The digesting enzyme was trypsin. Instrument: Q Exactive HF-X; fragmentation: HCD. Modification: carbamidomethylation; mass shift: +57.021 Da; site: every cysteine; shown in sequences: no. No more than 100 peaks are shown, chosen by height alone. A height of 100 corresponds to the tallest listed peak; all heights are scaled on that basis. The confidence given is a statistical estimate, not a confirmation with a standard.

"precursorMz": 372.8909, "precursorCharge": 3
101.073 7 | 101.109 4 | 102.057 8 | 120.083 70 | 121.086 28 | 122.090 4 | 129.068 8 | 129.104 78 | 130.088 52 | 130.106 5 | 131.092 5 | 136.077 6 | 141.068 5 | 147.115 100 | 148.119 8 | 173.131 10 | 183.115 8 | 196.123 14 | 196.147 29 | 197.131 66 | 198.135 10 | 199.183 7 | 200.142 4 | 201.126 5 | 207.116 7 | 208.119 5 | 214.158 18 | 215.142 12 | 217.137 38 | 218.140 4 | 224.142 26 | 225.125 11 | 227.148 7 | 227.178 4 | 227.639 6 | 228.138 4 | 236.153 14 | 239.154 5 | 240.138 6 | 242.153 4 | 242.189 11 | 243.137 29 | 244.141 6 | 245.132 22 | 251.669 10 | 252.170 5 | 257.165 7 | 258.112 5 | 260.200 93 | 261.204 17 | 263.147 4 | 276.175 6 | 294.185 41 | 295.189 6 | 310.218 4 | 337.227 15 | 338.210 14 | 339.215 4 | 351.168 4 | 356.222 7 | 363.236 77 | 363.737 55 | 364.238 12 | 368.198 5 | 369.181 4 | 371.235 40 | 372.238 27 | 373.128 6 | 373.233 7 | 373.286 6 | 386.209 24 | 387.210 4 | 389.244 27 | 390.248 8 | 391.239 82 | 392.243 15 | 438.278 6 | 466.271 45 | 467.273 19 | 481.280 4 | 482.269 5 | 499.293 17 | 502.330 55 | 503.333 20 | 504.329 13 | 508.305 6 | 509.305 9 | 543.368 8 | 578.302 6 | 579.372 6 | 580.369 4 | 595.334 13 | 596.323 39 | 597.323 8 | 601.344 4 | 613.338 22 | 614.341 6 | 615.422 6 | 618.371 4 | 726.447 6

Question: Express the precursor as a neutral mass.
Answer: With 1.00728 as the proton mass, (m/z − 1.00728) × 3 = 1115.651 Da.

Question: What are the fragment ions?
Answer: 147.115 [y1 +K]; 294.185 [y2 +F]; 391.239 [y3 +P]; 196.123 [y3++]; 504.329 [y4 +L]; 618.371 [y5 +N]; 257.165 [b2 +KQ]; 386.209 [b3 +E]; 499.293 [b4 +I]; 613.338 [b5 +N]; 129.104 [y1-H2O]; 130.088 [y1-NH3]; 276.175 [y2-H2O]; 601.344 [y5-NH3]; 239.154 [b2-H2O]; 240.138 [b2-NH3]; 368.198 [b3-H2O]; 369.181 [b3-NH3]; 481.280 [b4-H2O]; 482.269 [b4-NH3]; 595.334 [b5-H2O]; 101.109 [a1]; 438.278 [internal INLP]; 101.073 [imm(Q)]; 102.057 [imm(E)]; 120.083 [imm(F)]; 130.106 [y1-H2O isotope]; 131.092 [y1-NH3 isotope]; 148.119 [y1 isotope]; 295.189 [y2 isotope]; 387.210 [b3 isotope]; 392.243 [y3 isotope]; 614.341 [b5 isotope]

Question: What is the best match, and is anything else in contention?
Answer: KQEINLPFK
Posterior probability: 0.99
Alternative assignments: n/a

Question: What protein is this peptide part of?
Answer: DNA-directed RNA polymerase subunit beta' (rpoC, A0A2R7ZTM7, Carnobacterium divergens), residues 608 to 616.

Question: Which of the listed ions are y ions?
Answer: y1, y2, y3, y4 and y5.

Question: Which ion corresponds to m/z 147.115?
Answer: mz=147.115; ion=y1; description=the last residue (K), charge 1+